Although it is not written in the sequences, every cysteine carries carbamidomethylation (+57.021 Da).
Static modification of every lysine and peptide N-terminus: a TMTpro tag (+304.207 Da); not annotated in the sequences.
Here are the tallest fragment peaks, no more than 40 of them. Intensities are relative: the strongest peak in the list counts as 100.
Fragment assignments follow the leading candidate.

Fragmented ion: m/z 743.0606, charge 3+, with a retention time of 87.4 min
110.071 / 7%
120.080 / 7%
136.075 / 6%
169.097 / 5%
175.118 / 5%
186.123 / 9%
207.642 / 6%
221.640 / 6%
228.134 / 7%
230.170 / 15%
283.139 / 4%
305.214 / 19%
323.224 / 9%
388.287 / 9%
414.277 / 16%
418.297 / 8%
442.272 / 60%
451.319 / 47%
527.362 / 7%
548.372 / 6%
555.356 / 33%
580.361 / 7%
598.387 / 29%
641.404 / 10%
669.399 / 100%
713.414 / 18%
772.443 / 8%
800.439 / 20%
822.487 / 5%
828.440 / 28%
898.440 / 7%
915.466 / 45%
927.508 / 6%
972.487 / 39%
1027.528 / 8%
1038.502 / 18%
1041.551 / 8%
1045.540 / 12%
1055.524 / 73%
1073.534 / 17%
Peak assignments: y1 at 451.319, y2 at 598.387, y3 at 713.414, y4 at 828.440, y5 at 927.508, y6 at 1041.551, b1 at 442.272, b1 2+ at 221.640, b2 at 555.356, b3 at 669.399, b4 at 800.439, b5 at 915.466, b6 at 972.487, b7 at 1073.534, b5-NH3 at 898.440, b7-H2O at 1055.524, a1 at 414.277, a2 at 527.362, a3 at 641.404, a4 at 772.443, a7 at 1045.540, internal-IN at 228.134, immonium H at 110.071, immonium F at 120.080, cleaved tag at 305.214
Top hit: HINMDGTINVDDFK
Est. probability: 0.99
PTMs: only the fixed ones | Calculated monoisotopic mass: 2226.1600 Da | Precursor error: -0.0 ppm | Bond coverage: 13 of 13 | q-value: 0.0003 | Protein: U5 small nuclear ribonucleoprotein 200 kDa helicase (Snrnp200, Q6P4T2) | Position in protein: 524-537 | Species: Mus musculus | Observed mass: 2226.160 Da | Residues the ladder does not order: none

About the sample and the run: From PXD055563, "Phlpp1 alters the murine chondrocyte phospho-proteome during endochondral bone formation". Organism of origin: Mus musculus. Experimental condition: material: chondrocytes; extract: total protein (unenriched); fraction: 03. Proteins were cut into peptides with trypsin. Spectrometer: Orbitrap Fusion Lumos.